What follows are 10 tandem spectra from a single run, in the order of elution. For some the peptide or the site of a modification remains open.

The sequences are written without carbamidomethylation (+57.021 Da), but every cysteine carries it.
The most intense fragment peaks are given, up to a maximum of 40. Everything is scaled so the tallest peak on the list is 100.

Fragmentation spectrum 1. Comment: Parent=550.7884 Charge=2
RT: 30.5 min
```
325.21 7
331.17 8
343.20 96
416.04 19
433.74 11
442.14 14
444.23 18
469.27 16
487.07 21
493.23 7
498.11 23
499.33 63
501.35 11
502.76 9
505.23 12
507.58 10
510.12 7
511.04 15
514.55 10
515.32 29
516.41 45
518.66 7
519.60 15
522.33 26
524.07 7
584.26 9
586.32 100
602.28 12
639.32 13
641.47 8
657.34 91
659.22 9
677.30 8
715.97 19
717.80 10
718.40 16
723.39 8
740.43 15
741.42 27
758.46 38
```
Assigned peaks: 343.20 = y3 | 442.14 = y4 | 499.33 = y5 | 586.32 = y6 | 657.34 = y7 | 331.17 = b3 | 444.23 = b4 | 515.32 = b5 | 602.28 = b6 | 659.22 = b7 | 758.46 = b8 | 325.21 = y3-H2O | 639.32 = y7-H2O | 584.26 = b6-H2O | 641.47 = b7-H2O | 740.43 = b8-H2O
Proposed peptide: [+27.9949]-TSNLASGVPAR [0.45] / TS[+27.9949]NLASGVPAR [0.25] / T[+27.9949]SNLASGVPAR [0.20]
These differ only in where the modification sits.

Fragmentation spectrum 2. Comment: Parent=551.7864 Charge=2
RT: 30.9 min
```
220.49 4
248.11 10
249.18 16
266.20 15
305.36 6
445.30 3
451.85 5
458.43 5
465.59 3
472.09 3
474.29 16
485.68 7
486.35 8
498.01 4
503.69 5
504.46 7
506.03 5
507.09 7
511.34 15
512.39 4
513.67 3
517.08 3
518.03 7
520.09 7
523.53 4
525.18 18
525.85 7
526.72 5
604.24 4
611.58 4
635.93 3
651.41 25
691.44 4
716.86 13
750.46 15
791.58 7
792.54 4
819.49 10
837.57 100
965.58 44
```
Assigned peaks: 504.46 = y4 | 651.41 = y5 | 750.46 = y6 | 837.57 = y7 | 965.58 = y8 | 266.20 = b2 | 486.35 = y4-H2O | 819.49 = y7-H2O | 474.29 = y8-H2O²⁺ | 248.11 = b2-H2O | 249.18 = b2-NH3
Proposed peptide: HQSVFT[+27.9949]VTR [0.45] / HQSVFTVT[+27.9949]R [0.45]
These differ only in where the modification sits.

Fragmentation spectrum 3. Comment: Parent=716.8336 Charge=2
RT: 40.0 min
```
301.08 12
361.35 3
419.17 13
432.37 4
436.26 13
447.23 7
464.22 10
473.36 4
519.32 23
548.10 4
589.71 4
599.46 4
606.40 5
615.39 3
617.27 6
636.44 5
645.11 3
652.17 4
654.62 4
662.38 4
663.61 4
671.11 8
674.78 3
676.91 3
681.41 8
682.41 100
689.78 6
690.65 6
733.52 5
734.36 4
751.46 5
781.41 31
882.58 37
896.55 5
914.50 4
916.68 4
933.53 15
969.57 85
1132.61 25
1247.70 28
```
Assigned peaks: 361.35 = y3 | 432.37 = y4 | 519.32 = y5 | 682.41 = y6 | 781.41 = y7 | 882.58 = y8 | 969.57 = y9 | 1132.61 = y10 | 1247.70 = y11 | 681.41 = y12²⁺ | 301.08 = b3 | 464.22 = b4 | 652.17 = b6 | 751.46 = b7 | 914.50 = b8 | 447.23 = b4-NH3 | 733.52 = b7-H2O | 896.55 = b8-H2O | 436.26 = a4
Proposed peptide: ANDYSTVYSAS[+27.9949]VK [0.85]
Chemical formula: C62H93N15O24; Theoretical neutral mass: 1431.6518 Da; Bond coverage: 10 of 12; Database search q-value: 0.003

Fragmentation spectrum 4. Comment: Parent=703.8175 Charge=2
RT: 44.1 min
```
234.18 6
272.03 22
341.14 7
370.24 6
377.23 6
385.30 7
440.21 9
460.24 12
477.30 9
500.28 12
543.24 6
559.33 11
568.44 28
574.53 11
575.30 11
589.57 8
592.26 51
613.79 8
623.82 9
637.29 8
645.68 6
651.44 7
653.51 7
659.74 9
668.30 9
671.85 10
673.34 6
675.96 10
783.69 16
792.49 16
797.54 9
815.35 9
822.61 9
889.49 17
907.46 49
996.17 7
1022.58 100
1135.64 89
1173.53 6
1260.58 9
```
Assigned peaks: 234.18 = y2 | 477.30 = y4 | 592.26 = y5 | 792.49 = y7 | 907.46 = y8 | 1022.58 = y9 | 1135.64 = y10 | 568.44 = y10²⁺ | 272.03 = b3 | 385.30 = b4 | 500.28 = b5 | 815.35 = b8 | 1173.53 = b11 | 1260.58 = b12 | 460.24 = y4-NH3 | 575.30 = y5-NH3 | 889.49 = y8-H2O | 559.33 = y10-H2O²⁺ | 797.54 = b8-H2O
Proposed peptide: DGVLDS[+27.9949]VTDQDSK [0.70] / DGVLDSVT[+27.9949]DQDSK [0.15]
These differ only in where the modification sits.

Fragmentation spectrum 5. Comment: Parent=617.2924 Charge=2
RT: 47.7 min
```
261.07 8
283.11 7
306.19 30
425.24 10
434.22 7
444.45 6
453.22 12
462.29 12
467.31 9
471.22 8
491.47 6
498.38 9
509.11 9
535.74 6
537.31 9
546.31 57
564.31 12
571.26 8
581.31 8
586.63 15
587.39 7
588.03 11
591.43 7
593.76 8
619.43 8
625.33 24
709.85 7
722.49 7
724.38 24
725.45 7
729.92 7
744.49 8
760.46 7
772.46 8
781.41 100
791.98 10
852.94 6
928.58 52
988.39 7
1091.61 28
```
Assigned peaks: 462.29 = y4 | 625.33 = y5 | 724.38 = y6 | 781.41 = y7 | 928.58 = y8 | 1091.61 = y9 | 546.31 = y9²⁺ | 306.19 = b3 | 453.22 = b4 | 772.46 = b7 | 537.31 = y9-H2O²⁺ | 591.43 = b6-H2O | 425.24 = a4 | 581.31 = a6 | 988.39 = a9 | 725.45 = y6 iso1
Proposed peptide: AAYFGVYDT[+27.9949]AK [0.80]

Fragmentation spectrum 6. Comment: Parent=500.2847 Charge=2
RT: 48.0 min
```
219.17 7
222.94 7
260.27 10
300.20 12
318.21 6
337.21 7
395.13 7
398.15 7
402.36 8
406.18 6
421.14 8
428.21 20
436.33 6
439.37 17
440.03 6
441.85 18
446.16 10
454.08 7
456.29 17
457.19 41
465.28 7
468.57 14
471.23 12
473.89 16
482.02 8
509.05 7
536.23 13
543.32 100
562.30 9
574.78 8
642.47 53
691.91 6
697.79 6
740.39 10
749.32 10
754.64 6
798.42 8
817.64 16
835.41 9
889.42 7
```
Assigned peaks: 260.27 = y2 | 446.16 = y3 | 543.32 = y4 | 642.47 = y5 | 798.42 = y6 | 457.19 = b5 | 740.39 = b7 | 536.23 = b6-H2O | 835.41 = b8-H2O | 428.21 = y3-H2O or y7²⁺
Proposed peptide: GSGK[+27.9949]VPWLK [0.80] / GS[+27.9949]GKVPWLK [0.05]
These differ only in where the modification sits.

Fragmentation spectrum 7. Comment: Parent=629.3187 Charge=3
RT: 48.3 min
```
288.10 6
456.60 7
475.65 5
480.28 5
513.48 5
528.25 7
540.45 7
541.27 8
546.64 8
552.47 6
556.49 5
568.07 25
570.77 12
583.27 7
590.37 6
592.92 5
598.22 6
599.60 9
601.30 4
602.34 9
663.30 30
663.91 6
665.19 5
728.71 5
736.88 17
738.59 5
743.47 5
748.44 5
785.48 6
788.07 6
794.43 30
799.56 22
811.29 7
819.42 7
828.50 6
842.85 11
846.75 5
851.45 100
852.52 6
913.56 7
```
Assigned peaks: 288.10 = y2 | 570.77 = y9²⁺ | 663.30 = y11²⁺ | 736.88 = y12²⁺ | 794.43 = y13²⁺ | 851.45 = y14²⁺ | 568.07 = y14³⁺ | 552.47 = b10²⁺ | 601.30 = b6-NH3 | 842.85 = y14-NH3²⁺ or y14-H2O²⁺
Proposed peptide: ALNS[+27.9949]M[+15.9949]GQDLERPLELR [0.90]
Chemical formula: C78H132N24O28S; Theoretical neutral mass: 1884.9364 Da; Bond coverage: 7 of 15; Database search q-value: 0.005

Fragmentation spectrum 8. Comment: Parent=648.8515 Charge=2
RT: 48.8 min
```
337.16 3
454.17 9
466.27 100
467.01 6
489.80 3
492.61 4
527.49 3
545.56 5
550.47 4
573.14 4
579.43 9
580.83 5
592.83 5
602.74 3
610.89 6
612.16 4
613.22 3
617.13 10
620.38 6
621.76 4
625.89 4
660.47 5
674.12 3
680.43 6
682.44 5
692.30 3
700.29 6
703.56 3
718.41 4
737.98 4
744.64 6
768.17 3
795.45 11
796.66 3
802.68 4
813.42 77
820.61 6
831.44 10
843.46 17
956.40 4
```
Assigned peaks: 466.27 = y4 | 579.43 = y5 | 680.43 = y6 | 843.46 = y7 | 454.17 = b4 | 617.13 = b5 | 718.41 = b6 | 831.44 = b7 | 337.16 = b3-H2O | 700.29 = b6-H2O | 813.42 = b7-H2O
Proposed peptide: T[+27.9949]PQVYTIPPPR [0.25] / [+27.9949]-TPQVYTIPPPR [0.15]
These differ only in where the modification sits.

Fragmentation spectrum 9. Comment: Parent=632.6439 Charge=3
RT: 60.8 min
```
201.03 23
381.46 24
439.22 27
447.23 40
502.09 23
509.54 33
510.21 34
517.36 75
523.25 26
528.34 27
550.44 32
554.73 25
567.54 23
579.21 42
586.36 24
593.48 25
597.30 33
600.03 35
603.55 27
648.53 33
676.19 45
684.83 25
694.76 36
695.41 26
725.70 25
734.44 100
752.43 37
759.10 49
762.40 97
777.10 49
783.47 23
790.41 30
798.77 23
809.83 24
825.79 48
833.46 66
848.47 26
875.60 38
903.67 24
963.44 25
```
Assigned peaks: 517.36 = y5 | 648.53 = y6 | 762.40 = y7 | 833.46 = y8 | 734.44 = y14²⁺ | 798.77 = y15²⁺ | 528.34 = b5 | 695.41 = b6 | 790.41 = b15²⁺ | 875.60 = b17²⁺ | 597.30 = b6-H3PO4 | 523.25 = b10-H2O²⁺ | 777.10 = b16-H3PO4²⁺ | 684.83 = y13²⁺ or b14-H3PO4²⁺ | 600.03 = precursor-H3PO4³⁺
Proposed peptide: EVAEVS[+79.9663]PLSAANMSIAVK [0.80] / EVAEVSPLS[+79.9663]AANMSIAVK [0.10]
These differ only in where the modification sits.

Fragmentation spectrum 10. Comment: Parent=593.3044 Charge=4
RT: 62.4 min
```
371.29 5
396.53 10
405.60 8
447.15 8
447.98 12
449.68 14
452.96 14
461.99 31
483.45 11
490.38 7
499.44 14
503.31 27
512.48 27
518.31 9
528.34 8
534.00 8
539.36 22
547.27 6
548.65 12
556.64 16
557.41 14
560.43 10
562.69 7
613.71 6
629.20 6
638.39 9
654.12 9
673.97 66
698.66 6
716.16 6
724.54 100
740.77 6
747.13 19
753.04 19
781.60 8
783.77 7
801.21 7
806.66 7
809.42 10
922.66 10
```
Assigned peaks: 539.36 = y4 | 638.39 = y5 | 499.44 = y8²⁺ | 673.97 = y11²⁺ | 449.68 = y11³⁺ | 724.54 = y12²⁺ | 483.45 = y12³⁺ | 753.04 = y19³⁺ | 809.42 = b7 | 922.66 = b8 | 461.99 = b8²⁺ | 512.48 = b9²⁺ | 801.21 = b14²⁺
Proposed peptide: LPRPEDTLTYADLDMVHLNR via the M+1 peak [0.90]
Chemical formula: C103H165N29O33S; Theoretical neutral mass: 2368.1845 Da; Bond coverage: 8 of 19

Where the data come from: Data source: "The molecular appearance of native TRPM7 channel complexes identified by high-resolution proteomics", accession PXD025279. Digestion was done with trypsin. Instrument | LTQ Orbitrap Elite. Fragment tolerance: 0.5 m/z.